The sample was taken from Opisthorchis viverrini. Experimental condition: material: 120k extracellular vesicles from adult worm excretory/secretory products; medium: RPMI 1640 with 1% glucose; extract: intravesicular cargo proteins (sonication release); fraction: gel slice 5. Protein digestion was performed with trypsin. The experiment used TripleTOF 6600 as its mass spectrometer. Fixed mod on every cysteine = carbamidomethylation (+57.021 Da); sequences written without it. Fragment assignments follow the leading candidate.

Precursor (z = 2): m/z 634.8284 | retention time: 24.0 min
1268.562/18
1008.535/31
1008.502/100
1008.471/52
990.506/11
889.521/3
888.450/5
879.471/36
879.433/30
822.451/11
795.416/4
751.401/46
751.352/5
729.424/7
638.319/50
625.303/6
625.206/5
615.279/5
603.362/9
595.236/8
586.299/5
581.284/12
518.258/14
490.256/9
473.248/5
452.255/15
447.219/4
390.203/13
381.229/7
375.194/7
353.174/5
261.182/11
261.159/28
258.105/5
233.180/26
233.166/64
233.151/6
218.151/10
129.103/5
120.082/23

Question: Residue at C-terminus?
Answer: Lysine, K.

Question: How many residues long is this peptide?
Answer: The peptide has 12 residues.

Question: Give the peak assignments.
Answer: 218.151: y2, 452.255: y4, 581.284: y5, 638.319: y6, 751.401: y7, 822.451: y8, 879.471: y9, 1008.502: y10, 261.159: b2, 390.203: b3, 447.219: b4, 518.258: b5, 888.450: b9, 129.103: y1-18, 990.506: y10-18, 233.166: a2, 258.105: int(EGA), 120.082: imm. F

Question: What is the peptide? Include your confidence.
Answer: FIEGALGEAYAK
Confidence in the match: 0.99

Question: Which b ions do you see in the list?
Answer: b2, b3, b4, b5 and b9.

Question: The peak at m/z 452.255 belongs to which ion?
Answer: That's y4 at m/z 452.255, in other words the last 4 residues (AYAK), charge 1+.